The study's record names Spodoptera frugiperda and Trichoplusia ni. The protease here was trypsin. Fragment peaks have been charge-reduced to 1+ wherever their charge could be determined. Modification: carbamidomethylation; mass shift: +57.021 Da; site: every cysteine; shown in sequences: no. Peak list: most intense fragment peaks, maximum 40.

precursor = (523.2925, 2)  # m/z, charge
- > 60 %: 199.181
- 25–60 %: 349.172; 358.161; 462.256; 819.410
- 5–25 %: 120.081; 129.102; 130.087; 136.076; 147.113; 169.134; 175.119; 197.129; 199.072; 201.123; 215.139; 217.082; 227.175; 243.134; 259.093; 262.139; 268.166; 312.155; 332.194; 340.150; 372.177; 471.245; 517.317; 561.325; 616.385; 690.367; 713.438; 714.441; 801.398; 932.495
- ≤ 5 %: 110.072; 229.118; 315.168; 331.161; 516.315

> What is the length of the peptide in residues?
Peptide length = 9 residues.

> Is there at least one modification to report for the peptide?
Nope.

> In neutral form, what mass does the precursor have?
1044.570 Da, which is the difference m/z − 1.00728 multiplied by 2.

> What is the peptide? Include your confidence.
#1 IIEEVISDK | very high

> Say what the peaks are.
147.11 y1; 262.14 y2; 349.17 y3; 462.26 y4; 561.33 y5; 690.37 y6; 819.41 y7; 932.50 y8; 227.18 b2; 129.10 y1-H2O; 130.09 y1-NH3; 331.16 y3-H2O; 801.40 y7-H2O; 199.18 a2; 201.12 IS internal; 215.14 IE-CO internal; 229.12 EV internal; 243.13 IE internal; 259.09 EE internal; 340.15 EEV-H2O internal; 358.16 EEV internal; 372.18 IEE internal; 471.25 IEEV internal

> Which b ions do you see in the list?
b2.